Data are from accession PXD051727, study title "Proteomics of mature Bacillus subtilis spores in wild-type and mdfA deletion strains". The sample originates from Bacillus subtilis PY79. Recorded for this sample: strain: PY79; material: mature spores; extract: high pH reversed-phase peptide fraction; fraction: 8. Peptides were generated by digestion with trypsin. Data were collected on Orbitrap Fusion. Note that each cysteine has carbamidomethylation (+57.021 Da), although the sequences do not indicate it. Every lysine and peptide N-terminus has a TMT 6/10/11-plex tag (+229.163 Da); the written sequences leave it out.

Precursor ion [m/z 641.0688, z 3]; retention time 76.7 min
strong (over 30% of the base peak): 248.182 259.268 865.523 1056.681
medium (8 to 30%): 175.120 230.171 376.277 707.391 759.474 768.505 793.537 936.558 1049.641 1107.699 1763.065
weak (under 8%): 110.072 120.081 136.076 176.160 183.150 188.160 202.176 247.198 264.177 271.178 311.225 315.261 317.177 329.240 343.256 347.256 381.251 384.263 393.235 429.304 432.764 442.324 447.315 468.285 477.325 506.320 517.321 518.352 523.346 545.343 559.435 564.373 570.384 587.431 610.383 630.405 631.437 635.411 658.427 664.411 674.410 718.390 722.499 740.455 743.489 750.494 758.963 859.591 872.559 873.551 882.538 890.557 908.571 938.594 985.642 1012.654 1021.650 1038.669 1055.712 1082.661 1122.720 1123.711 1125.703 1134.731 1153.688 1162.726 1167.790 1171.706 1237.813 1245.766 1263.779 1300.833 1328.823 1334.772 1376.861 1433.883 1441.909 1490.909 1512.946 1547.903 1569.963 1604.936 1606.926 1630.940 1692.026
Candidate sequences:
1) KYDAIITLGTVIR	0.99
Modifications: only the fixed ones
Chemical formula: C83[13C]8H155N19[15N]2O23
Calculated monoisotopic mass: 1920.1814 Da
Precursor mass error: +1.7 ppm
Explained intensity: 44%
Cleavages seen: 10 of 12
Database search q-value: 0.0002
Source protein: 6,7-dimethyl-8-ribityllumazine synthase (ribH, P11998)
Residues: 71-83
Taxon: Bacillus subtilis
Order taken from the database: T10-I12
Ions assigned: 136.076 Imm-Y, 175.120 y1, 230.171 cleaved tag, 271.178 y2-NH3, 545.343 y5, 559.435 a1, 587.431 b1, 658.427 y6, 722.499 a2, 750.494 b2, 758.963 b10-H2O^2, 759.474 y7, 865.523 b3, 872.559 y8, 936.558 b4, 985.642 y9, 1021.650 a5, 1038.669 y10-H2O, 1049.641 b5, 1056.681 y10, 1134.731 a6, 1153.688 y11-H2O, 1162.726 b6, 1171.706 y11, 1245.766 b7-H2O, 1263.779 b7, 1334.772 y12, 1376.861 b8, 1433.883 b9